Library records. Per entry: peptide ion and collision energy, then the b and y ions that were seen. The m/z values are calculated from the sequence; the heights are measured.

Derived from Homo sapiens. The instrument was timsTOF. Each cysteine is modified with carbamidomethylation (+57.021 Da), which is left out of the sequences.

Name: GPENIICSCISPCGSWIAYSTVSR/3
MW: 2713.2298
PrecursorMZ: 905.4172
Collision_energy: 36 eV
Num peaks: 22
361.22 50 y3+
462.27 49 y4+
511.25 24 b5+
541.79 60 y9++
549.30 45 y5+
624.34 88 b6+
712.36 99 y6+
742.35 90 y13++
783.40 100 y7+
784.37 43 b7+
785.87 85 y14++
842.41 92 y15++
871.40 35 b8+
896.48 61 y8+
922.43 64 y16++
1031.43 32 b9+
1045.96 74 y18++
1144.51 20 b10+
1226.62 17 y11+
1231.54 52 b11+
1483.70 59 y13+
1632.68 33 b15+

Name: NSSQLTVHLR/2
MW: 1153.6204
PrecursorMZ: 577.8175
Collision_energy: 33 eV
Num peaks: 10
288.20 100 y2+
417.17 28 b4+
425.26 42 y3+
524.33 5 y4+
530.26 29 b5+
625.38 97 y5+
738.46 71 y6+
866.52 42 y7+
867.43 27 b8+
953.55 67 y8+

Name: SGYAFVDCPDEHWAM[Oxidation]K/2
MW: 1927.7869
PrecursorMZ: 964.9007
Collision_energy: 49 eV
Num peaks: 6
308.12 77 b3+
379.16 75 b4+
526.23 100 b5+
625.30 35 b6+
817.37 29 y6+
1029.45 60 y8+

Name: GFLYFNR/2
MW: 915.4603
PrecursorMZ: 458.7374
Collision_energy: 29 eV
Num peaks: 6
289.16 29 y2+
318.18 27 b3+
436.23 62 y3+
599.29 100 y4+
712.38 83 y5+
859.45 8 y6+

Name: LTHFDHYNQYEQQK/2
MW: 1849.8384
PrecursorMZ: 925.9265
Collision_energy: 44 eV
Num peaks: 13
275.17 86 y2+
352.20 100 b3+
499.27 65 b4+
532.27 69 y4+
614.29 66 b5+
695.34 77 y5+
751.35 63 b6+
823.39 42 y6+
937.44 74 y7+
1100.50 53 y8+
1156.52 54 b9+
1237.56 27 y9+
1352.59 31 y10+